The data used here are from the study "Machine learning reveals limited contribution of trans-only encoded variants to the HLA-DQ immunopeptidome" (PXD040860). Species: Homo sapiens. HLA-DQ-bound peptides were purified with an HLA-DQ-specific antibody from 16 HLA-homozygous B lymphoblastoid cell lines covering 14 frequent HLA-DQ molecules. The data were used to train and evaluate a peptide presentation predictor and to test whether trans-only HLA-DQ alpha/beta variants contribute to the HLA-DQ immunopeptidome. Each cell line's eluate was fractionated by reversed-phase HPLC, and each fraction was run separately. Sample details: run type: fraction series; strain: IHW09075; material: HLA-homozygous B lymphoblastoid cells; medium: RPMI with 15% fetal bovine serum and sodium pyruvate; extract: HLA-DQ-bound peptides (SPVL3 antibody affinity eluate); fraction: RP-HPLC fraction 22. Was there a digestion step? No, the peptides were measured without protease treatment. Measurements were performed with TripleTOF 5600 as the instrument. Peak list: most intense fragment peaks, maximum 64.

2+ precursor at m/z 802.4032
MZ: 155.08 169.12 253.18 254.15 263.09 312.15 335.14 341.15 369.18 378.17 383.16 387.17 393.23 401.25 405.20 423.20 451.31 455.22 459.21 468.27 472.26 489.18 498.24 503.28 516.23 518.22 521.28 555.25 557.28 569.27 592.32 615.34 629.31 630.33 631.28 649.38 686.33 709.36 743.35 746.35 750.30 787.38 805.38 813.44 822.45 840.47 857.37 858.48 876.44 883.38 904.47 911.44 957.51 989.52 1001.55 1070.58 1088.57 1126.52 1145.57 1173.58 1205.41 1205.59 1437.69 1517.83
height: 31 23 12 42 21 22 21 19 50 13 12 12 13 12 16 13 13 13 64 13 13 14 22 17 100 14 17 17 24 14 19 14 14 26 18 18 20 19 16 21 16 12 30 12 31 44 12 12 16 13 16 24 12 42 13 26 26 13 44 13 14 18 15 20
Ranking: {"AIVDTGTSLMVGPVDE": "90%"}
Modified residues: none | Elemental formula: C68H114N16O26S | Calculated mass: 1602.7811 Da | Error: +6.7 ppm | Cleavages seen: 7 of 15 | Organism: Homo sapiens | Measured neutral mass: 1602.792 Da | Order taken from the database: A1-D4, T5-G6, T7-L9, P13-V14, D15-E16
Fragment ions: 254.15 = internal VGP, 263.09 = y2, 312.15 = internal PVD, 369.18 = internal GPVD, 459.21 = y4, 498.24 = y5-18, 516.23 = y5, 557.28 = b6, 746.35 = y7, 840.47 = b9-18, 858.48 = b9, 989.52 = b10, 1070.58 = b11-18, 1088.57 = b11, 1145.57 = b12, 1205.59 = y12